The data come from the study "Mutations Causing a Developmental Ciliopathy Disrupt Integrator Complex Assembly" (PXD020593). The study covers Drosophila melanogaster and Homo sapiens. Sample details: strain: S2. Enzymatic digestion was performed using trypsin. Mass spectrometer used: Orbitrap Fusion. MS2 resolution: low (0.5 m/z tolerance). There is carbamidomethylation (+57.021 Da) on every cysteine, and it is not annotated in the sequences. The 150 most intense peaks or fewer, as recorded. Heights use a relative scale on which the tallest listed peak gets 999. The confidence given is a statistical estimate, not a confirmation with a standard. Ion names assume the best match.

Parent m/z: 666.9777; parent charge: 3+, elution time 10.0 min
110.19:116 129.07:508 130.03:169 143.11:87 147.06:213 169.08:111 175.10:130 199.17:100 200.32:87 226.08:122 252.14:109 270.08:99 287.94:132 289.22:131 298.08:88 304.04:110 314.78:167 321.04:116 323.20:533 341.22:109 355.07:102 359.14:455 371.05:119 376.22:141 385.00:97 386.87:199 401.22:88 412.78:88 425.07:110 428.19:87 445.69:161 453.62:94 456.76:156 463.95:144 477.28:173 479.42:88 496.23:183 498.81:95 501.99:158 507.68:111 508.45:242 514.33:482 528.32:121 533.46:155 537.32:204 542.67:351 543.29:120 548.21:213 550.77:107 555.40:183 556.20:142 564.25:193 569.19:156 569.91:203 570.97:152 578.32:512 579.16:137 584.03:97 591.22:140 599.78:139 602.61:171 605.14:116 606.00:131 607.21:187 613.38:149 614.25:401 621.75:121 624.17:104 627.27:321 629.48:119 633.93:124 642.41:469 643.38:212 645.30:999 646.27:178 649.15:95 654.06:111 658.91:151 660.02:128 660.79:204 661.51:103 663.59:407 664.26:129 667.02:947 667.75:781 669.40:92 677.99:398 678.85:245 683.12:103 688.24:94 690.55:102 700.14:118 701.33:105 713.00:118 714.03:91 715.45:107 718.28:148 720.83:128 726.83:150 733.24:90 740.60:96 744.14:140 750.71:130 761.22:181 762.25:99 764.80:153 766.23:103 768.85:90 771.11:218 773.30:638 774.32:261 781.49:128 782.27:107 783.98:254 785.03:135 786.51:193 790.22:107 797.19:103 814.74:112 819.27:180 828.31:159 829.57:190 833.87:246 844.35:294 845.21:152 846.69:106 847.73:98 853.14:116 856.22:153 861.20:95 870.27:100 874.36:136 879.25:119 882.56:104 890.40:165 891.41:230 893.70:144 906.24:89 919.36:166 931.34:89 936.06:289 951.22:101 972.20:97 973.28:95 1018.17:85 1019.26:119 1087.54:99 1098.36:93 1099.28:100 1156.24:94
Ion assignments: 147.06 (y1 +K), 289.22 (y3 +AA), 376.22 (y4 +S), 477.28 (y5 +T), 548.21 (y6 +A), 645.30 (y7 +P), 323.20 (y7^2+), 773.30 (y9 +GA), 844.35 (y10 +A), 1087.54 (y13 +DGA), 814.74 (y17^2+), 936.06 (y19^2+ +LE), 371.05 (b3 +KLE), 797.19 (b6 +ECH), 514.33 (b8^2+ +DD), 542.67 (b9^2+ +G), 578.32 (b10^2+ +A), 614.25 (b11^2+ +A), 642.41 (b12^2+ +G), 677.99 (b13^2+ +A), 891.41 (b18^2+), 129.07 (y1-18), 359.14 (y4-17 or y8^2+), 646.27 (y7 isotope), 774.32 (y9 isotope), 845.21 (y10 isotope)
First choice: KLEECHDDGAAGAPATSAAK 0.99
Mods: only the fixed ones
Molecular formula: C81H131N25O32S
Calculated monoisotopic mass: 1997.9113 Da
Precursor error: +0.0 ppm
Bonds covered: 16 of 19
Observed mass: 1997.911 Da
Order not fixed by the main ion series: L2-E3, E4-H6